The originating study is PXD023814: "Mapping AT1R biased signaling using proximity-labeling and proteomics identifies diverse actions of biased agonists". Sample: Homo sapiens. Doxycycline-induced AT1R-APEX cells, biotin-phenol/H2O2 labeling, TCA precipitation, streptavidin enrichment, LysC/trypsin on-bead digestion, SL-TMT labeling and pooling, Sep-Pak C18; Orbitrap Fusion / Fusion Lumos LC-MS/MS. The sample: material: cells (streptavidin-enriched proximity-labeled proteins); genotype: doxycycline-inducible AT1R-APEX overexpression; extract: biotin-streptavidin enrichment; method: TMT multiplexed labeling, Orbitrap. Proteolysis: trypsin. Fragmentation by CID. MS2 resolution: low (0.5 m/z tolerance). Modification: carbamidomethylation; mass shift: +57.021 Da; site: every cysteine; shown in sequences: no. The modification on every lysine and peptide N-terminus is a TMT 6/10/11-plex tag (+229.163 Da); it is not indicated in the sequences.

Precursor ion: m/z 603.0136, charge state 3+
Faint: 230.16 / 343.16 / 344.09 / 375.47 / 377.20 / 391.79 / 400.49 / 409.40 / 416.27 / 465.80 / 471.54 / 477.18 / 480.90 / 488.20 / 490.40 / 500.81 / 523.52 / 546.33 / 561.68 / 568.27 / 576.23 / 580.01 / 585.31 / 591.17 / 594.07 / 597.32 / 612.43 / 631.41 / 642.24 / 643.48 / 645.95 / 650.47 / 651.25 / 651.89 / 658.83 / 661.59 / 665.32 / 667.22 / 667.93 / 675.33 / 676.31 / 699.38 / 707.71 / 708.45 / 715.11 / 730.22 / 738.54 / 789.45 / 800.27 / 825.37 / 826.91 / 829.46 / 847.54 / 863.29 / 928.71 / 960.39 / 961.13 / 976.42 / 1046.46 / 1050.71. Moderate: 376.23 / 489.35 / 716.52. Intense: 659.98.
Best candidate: LPTASTCMNLLK (0.99)
PTMs: only the fixed ones
Theoretical neutral mass: 1806.0149 Da
Precursor mass error: +2.2 ppm
Share of listed intensity explained: 66%
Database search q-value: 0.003
Protein: Ubiquitin-protein ligase E3C (UBE3C, Q15386)
Observed mass: 1806.019 Da
Order not shown by the fragments: P2-A4, S5-L10
Marked peaks:
mz,ion
659.98,b10^2+
489.35,y2
716.52,y4 or b11^2+
376.23,y1
490.40,y2 M+1
343.16,b1
377.20,y1 M+1
585.31,y3-NH3
612.43,b4